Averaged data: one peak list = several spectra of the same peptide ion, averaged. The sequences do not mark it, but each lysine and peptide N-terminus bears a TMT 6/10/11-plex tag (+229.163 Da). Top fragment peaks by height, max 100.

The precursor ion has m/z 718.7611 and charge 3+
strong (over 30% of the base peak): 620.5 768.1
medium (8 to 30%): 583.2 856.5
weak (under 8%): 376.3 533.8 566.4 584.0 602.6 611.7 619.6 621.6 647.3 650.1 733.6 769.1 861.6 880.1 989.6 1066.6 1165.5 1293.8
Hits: {"AQDLAQPLVGAQIPFK": "90%"}
Modified residues: only the fixed ones | Formula: C94[13C]8H166N22[15N]2O26 | Matched intensity: 93% | Bonds covered: 7 of 15
Assigned peaks:
- y1, 376.3
- b8^2, 533.8
- b9^2, 583.2
- y3-H2O, 602.6
- y3, 620.5
- y3+i, 621.6
- b11^2, 647.3
- y4, 733.6
- b13^2, 768.1
- b6, 856.5
- y7, 989.6
- b8, 1066.6
- b9, 1165.5
- b11, 1293.8

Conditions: The sample under study is from Zea mays. Tandem mass spectra were obtained by CID. Low-resolution MS/MS; allow 0.5 m/z on fragment masses.